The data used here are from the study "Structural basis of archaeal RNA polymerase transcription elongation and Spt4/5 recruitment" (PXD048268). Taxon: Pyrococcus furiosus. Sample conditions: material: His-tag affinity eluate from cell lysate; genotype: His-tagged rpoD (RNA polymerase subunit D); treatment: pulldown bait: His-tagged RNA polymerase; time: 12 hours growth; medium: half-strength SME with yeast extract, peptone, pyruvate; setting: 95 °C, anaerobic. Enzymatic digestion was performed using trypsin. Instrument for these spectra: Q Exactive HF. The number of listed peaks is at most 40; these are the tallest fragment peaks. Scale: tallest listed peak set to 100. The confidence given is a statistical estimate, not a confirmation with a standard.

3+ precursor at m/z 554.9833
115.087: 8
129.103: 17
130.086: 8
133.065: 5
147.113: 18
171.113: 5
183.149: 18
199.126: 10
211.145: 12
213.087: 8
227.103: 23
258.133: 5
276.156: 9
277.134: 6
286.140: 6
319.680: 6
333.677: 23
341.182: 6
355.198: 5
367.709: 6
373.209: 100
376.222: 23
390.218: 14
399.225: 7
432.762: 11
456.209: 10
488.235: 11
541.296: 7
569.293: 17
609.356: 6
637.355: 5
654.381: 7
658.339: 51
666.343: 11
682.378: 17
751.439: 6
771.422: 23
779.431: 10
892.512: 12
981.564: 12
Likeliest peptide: IPDKDLPLLGLDPEK (99%)
Mods: none
Chemical formula: C76H127N17O24
Bonds covered: 10 of 14
Order not fixed by the main ion series: I1-P2, D3-D5, G10-L11
Assigned peaks:
373.209 → y3
658.339 → y6
227.103 → int(PE)
771.422 → y7
147.113 → y1
183.149 → a2
682.378 → b6
129.103 → y1-H2O
569.293 → b5
390.218 → b7²⁺
981.564 → y9
211.145 → b2
892.512 → b8
666.343 → int(PDKDLP)
488.235 → y4
456.209 → int(PDKD)
779.431 → b7
276.156 → y2
130.086 → y1-NH3
213.087 → int(PD)
399.225 → int(LGLD)
541.296 → a5
654.381 → a6
286.140 → int(GLD)
341.182 → int(PDK)
751.439 → a7
637.355 → b12-NH3²⁺
171.113 → int(LG)
355.198 → y3-H2O